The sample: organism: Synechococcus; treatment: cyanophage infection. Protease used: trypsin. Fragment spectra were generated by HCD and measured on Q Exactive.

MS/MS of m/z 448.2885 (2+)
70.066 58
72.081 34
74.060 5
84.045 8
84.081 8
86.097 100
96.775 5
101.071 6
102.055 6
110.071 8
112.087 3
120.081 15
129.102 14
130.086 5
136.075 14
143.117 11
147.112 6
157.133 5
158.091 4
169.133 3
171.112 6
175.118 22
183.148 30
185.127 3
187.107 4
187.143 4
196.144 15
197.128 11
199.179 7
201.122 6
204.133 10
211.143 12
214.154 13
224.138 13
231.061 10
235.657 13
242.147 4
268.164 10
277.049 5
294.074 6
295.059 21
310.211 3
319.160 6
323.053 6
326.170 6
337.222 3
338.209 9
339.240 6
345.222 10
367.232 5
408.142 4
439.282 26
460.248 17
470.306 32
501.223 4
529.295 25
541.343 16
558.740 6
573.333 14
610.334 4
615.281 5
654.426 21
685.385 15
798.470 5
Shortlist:
- QLLAPVVR (medium)
- QILAPVVR (very low)
Neutral mass: 894.562 Da
Annotated peaks (top candidate):
mz,ion
70.066,imm P
72.081,imm V
84.045,imm Q-NH3
86.097,imm L/I
101.071,a1
112.087,imm R-NH3
157.133,int(LA-CO)
158.091,y1-NH3
169.133,int(PV-CO)
175.118,y1
185.127,int(LA)
197.128,int(PV)
214.154,a2
224.138,b2-H2O
235.657,y4^2
242.147,b2
268.164,int(APV)
337.222,b3-H2O
338.209,b3-NH3
367.232,int(APVV)
439.282,p-H2O^2
470.306,y4
541.343,y5
654.426,y6